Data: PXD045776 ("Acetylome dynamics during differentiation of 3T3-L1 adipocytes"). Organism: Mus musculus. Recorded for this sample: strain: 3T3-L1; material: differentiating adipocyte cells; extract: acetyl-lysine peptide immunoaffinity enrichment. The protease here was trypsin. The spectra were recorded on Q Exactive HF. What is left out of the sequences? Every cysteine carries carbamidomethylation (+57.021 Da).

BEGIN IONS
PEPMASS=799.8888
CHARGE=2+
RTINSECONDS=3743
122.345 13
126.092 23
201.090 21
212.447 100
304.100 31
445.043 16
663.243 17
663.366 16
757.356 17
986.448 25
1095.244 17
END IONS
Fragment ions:
  757.356 y6
  986.448 y8 +TQ
  201.090 b2 +AE
  126.092 Imm-K(ac)-NH3
Leading candidate: AEELK(ac)TQANDYFK - 0.90
Mods: acetylation on K5; Mass error: +0.4 ppm; Backbone bonds with an ion: 3 of 12; Organism: Mus musculus; Order taken from the database: A1-E2, E3-K5, T6-Q7, A8-K13